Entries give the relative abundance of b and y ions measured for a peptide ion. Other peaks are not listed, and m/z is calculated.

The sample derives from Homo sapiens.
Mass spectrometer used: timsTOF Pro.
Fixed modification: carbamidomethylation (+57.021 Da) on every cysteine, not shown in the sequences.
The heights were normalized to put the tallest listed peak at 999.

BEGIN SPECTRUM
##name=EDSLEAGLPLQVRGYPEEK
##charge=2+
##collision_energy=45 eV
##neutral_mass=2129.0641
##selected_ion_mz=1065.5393
idx,m/z,Height,assignment
1,276.1554,473,y2
2,445.1929,315,b4
3,502.2508,626,y4
4,574.2355,416,b5
5,645.2726,454,b6
6,665.3141,770,y5
7,702.2941,722,b7
8,722.3356,650,y6
9,815.3781,999,b8
10,1153.5735,167,b11
END SPECTRUM

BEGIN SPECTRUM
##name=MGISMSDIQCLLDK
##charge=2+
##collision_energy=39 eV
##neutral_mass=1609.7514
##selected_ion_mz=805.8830
idx,m/z,Height,assignment
1,262.1397,991,y2
2,302.1533,999,b3
3,375.2238,940,y3
4,389.1853,669,b4
5,607.2578,872,b6
6,648.3385,889,y5
7,776.3971,432,y6
8,889.4811,719,y7
9,1004.5081,415,y8
10,1091.5402,440,y9
11,1222.5806,500,y10
12,1309.6127,533,y11
13,1422.6967,525,y12
END SPECTRUM

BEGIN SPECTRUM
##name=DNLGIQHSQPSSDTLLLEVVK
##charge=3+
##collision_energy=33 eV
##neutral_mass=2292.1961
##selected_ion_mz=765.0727
idx,m/z,Height,assignment
1,345.2496,999,y3
2,400.1827,469,b4
3,433.2118,737,b8 2+
4,497.2411,475,b9 2+
5,587.3763,593,y5
6,632.7994,393,b12 2+
7,650.8716,889,y12 2+
8,700.4603,744,y6
9,813.5444,661,y7
10,826.9464,269,y15 2+
11,914.5921,558,y8
12,947.5176,717,y17 2+
13,976.0284,579,y18 2+
14,993.4749,310,b9
15,1032.5704,682,y19 2+
16,1089.5919,655,y20 2+
17,1116.6511,710,y10
18,1177.5596,682,b11
19,1203.6831,441,y11
END SPECTRUM

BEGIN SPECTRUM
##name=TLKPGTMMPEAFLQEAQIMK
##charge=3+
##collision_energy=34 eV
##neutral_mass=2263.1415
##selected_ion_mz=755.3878
idx,m/z,Height,assignment
1,343.2340,656,b3
2,391.2374,470,y3
3,497.3082,373,b5
4,579.2883,837,b11 2+
5,590.3331,433,y5
6,598.3559,493,b6
7,652.8225,488,b12 2+
8,702.8632,566,y12 2+
9,719.3756,180,y6
10,729.3964,277,b7
11,847.4342,999,y7
12,860.4369,319,b8
13,960.5183,397,y8
14,1025.5121,897,y18 2+
15,1086.5322,391,b10
16,1107.5867,391,y9
17,1157.5693,439,b11
18,1178.6238,680,y10
19,1304.6377,385,b12
20,1404.7191,331,y12
END SPECTRUM

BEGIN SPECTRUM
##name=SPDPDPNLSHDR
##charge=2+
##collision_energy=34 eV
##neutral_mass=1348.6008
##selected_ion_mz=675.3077
idx,m/z,Height,assignment
1,427.2048,999,y3
2,512.1987,338,b5
3,627.3209,714,y5
4,723.2944,601,b7
5,741.3638,143,y6
6,838.4166,428,y7
7,953.4435,526,y8
8,1165.5232,353,y10
END SPECTRUM

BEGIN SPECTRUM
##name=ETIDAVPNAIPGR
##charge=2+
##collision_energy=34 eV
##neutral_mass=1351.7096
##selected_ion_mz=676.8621
idx,m/z,Height,assignment
1,329.1932,198,y3
2,530.2457,520,b5
3,627.3573,178,y6
4,629.3141,196,b6
5,724.4100,999,y7
6,823.4785,103,y8
7,840.4098,173,b8
8,894.5156,135,y9
9,1009.5425,87,y10
10,1024.5310,171,b10
11,1122.6266,77,y11
END SPECTRUM

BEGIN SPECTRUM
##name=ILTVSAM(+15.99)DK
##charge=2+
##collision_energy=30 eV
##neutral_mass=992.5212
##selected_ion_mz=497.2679
idx,m/z,Height,assignment
1,480.2122,238,y4
2,567.2443,514,y5
3,666.3127,405,y6
4,767.3604,999,y7
5,880.4445,280,y8
END SPECTRUM

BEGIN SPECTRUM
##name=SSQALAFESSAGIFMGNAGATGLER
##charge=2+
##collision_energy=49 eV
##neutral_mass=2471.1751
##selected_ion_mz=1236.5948
idx,m/z,Height,assignment
1,303.1299,939,b3
2,474.2671,666,y4
3,487.2511,757,b5
4,558.2882,757,b6
5,646.3519,545,y6
6,703.3734,737,y7
7,705.3566,767,b7
8,774.4105,252,y8
9,834.3992,827,b8
10,888.4534,373,y9
11,921.4312,636,b9
12,945.4749,999,y10
13,1076.5154,737,y11
14,1136.5219,636,b12
15,1223.5837,838,y12
16,1249.6060,444,b13
17,1393.6892,515,y14
END SPECTRUM